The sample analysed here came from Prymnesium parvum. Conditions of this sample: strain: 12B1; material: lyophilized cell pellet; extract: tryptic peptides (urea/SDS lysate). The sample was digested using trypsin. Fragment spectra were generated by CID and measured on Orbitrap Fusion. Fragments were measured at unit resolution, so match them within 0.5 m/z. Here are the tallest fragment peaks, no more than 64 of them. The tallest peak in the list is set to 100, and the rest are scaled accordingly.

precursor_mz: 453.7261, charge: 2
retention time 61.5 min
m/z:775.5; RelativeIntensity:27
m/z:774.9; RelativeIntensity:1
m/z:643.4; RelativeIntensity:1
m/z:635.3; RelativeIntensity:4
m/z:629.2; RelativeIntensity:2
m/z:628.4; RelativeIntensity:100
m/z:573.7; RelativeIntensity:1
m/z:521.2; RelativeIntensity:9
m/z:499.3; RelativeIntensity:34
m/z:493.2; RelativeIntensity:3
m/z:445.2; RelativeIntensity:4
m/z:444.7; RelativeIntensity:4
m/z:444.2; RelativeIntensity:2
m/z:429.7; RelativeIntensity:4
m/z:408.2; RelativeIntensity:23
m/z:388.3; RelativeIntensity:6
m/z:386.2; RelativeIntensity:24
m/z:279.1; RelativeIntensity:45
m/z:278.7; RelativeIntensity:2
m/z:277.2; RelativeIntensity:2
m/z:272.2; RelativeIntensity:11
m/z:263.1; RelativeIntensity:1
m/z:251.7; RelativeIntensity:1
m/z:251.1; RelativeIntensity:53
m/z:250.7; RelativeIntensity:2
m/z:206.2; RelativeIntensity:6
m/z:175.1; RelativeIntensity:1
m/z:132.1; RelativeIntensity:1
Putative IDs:
1) MFEINPR, probability 99%
Modifications: none; Calculated mass: 905.4429 Da; Explained intensity: 92%; Bonds covered: 6 of 6; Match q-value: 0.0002; From protein: Histidine kinase/HSP90-like ATPase domain-containing protein (AB1Y20_016656, A0AB34ICA3); Protein positions: 688-694; Protein's organism: Prymnesium parvum; Neutral mass: 905.438 Da
Fragment ions:
628.4	y5
251.1	a2
279.1	b2
499.3	y4
775.5	y6
386.2	y3
408.2	b3
272.2	y2
521.2	b4
388.3	y6++
635.3	b5
444.7	parent-H2O++
493.2	a4
629.2	y5 13C
175.1	y1